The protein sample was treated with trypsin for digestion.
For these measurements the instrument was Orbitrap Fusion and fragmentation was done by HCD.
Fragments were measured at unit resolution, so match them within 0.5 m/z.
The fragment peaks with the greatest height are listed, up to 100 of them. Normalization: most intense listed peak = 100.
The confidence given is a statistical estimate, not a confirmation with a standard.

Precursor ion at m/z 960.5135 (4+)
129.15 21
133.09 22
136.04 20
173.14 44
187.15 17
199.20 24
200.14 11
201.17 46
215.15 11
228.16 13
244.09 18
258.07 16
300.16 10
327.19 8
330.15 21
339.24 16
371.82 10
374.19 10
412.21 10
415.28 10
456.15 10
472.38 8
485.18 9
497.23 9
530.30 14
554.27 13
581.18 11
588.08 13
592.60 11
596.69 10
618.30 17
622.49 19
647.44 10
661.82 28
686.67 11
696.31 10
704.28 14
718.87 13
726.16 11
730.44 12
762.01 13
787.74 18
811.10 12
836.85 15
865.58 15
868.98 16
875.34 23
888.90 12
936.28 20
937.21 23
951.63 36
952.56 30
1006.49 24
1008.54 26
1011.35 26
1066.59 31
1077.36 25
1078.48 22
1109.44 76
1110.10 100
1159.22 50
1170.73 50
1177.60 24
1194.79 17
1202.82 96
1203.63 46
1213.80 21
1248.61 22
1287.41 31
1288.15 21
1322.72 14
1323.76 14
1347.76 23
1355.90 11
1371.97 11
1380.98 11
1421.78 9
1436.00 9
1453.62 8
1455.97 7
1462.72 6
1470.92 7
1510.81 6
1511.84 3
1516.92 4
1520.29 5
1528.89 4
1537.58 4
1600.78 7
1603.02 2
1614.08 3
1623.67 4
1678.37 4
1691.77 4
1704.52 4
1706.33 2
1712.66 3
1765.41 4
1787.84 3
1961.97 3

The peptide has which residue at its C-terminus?
Residue: lysine (K).

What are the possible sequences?
1. SIEPLKVALQDAGLSVSDIDDVILVGGQTRMPM[+15.9949]VQK 0.95

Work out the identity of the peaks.
y_1-18	129.15
a_2	173.14
b_2	201.17
b_3	330.15
y_3	374.19
y_5	618.30
b_13(2+)	661.82
b_15(2+)	762.01
y_14(2+)	787.74
b_9	951.63
y_8	1006.49
y_18(2+)	1008.54
y_20(2+)	1109.44
y_21(2+)	1159.22
y_33(3+)	1170.73
b_11-17	1177.60
b_11	1194.79
y_22(2+)	1202.82
y_34(3+)	1213.80
y_11	1248.61
b_25-18(2+) or y_24(2+)	1287.41
b_13	1322.72
y_12	1347.76
y_26-18(2+)	1371.97
y_26(2+)	1380.98
y_16	1787.84

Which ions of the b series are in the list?
b2, b3, b9, b11, b13 and b15.

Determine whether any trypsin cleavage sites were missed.
Missed sites: 2, after K6 and R30.